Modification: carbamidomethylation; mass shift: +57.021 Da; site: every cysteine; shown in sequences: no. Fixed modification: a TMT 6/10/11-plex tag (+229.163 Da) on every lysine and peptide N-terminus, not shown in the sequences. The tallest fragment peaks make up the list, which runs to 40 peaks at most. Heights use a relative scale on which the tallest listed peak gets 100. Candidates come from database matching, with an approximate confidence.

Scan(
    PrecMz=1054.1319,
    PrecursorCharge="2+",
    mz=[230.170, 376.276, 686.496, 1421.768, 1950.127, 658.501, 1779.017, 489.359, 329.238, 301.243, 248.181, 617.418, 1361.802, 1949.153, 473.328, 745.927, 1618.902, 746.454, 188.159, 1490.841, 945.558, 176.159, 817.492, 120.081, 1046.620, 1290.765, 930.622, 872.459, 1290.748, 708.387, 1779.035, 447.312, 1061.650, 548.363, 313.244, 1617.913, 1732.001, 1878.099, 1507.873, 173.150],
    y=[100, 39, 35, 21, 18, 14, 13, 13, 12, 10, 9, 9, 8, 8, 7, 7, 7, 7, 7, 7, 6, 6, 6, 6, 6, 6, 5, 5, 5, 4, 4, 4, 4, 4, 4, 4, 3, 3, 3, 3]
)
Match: VKPFMTGAAEQIK (confidence 0.99)
Calculated monoisotopic mass: 2106.2480 Da
Error: +0.6 ppm
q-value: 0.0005
Measured neutral mass: 2106.249 Da
Stretches of unproven order: P3-F4, G7-A8
Matched peaks:
376.276  y1
489.359  y2
617.418  y3
746.454  y4
817.492  y5
945.558  y7
1421.768  y11
1779.017  y12
329.238  b1
686.496  b2
930.622  b4
1061.650  b5
1290.765  b8
1361.802  b9
1490.841  b10
745.927  b10^2
1618.902  b11
1732.001  b12
301.243  a1
658.501  a2
120.081  immonium F
230.170  whole tag

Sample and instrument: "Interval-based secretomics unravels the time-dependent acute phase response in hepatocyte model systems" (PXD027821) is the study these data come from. Sample: Homo sapiens. Recorded for this sample: material: secretome (cell culture supernatant). Digestion enzyme: trypsin. Instrument | Q Exactive.